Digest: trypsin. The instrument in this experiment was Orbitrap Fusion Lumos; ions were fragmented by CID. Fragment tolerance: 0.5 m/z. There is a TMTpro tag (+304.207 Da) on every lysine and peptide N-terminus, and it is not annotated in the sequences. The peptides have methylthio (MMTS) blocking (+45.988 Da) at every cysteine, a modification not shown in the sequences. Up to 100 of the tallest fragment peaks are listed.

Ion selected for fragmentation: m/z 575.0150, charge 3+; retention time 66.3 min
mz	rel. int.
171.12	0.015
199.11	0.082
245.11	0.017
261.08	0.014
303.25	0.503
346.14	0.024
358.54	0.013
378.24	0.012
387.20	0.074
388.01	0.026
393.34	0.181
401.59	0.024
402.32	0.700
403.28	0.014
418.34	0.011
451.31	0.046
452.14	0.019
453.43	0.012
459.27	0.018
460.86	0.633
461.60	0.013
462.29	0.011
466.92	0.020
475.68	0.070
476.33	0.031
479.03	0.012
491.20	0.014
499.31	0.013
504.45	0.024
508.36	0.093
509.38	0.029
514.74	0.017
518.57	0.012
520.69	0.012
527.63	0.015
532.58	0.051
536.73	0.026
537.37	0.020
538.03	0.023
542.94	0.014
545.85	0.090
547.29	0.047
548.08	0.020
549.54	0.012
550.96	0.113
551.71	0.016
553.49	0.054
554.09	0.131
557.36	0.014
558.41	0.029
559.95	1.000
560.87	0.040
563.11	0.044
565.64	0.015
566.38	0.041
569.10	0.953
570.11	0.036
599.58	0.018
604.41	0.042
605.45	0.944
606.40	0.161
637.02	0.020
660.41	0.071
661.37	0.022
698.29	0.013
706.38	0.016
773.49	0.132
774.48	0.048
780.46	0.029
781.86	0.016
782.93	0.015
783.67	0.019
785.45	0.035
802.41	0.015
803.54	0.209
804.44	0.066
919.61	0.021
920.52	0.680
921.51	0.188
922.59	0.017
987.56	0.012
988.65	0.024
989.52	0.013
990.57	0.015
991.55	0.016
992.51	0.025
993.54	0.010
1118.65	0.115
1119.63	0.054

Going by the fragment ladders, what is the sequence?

The precursor, m/z 575.0150 with charge state 3+, has neutral mass 1722.023 Da.

The y series goes from the C-terminus, and its starting value is water plus a proton (19.018):
y1 451.31: +432.29 = K(+304.21)
y2 508.36: +57.05 = G
y3 605.45: +97.09 = P
y5 803.54: +198.09 = a gap that could be P + T, or V + V
Final y -> MH+: 919.49 = residues not identified by this step

The b series is read from the N-terminus and starts from a proton (1.007):
b2 547.29: +546.28 = a gap that could be E + L/I, or N + Q, after taking off the terminal +304.21
b3 660.41: +113.12 = L/I
b4 773.49: +113.08 = L/I
b5 920.52: +147.03 = possibly F, or M(+15.99)
b7 1118.65: +198.13 = a gap that could be P + T, or V + V
What remains between the final b ion and the whole peptide (MH+, less water)? 586.37 = residues not identified by this step

These steps get as far as <546.28>LL<147.03><198.13>PGK, leaving the gaps open. L stands for leucine or isoleucine, which have the same mass.

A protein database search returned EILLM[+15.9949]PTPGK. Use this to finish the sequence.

546.28: [+304.2071]-EI, 546.334 by calculation
147.03: M[+15.9949], 147.035 by calculation
198.13: PT, 198.100 by calculation
Total: 1722.025 Da calculated, 1722.023 Da from the precursor.

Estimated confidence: high, 99%
Annotation:
  559.95 b(7)++
  569.10 precursor-H2O+++
  605.45 y(3)
  402.32 y(5)++
  920.52 b(5)
  460.86 b(5)++
  303.25 y(3)++
  803.54 y(5)
  921.51 b(5) isotope
  393.34 y(5)-H2O++
  606.40 y(3) isotope
  773.49 b(4)
  1118.65 b(7)
  550.96 b(7)-H2O++
  508.36 y(2)
  660.41 b(3)
  475.68 y(6)++
  804.44 y(5) isotope
  1119.63 b(7) isotope
  774.48 b(4) isotope
  547.29 b(2)
  451.31 y(1)
  785.45 y(5)-H2O
  661.37 b(3) isotope
  452.14 y(1) isotope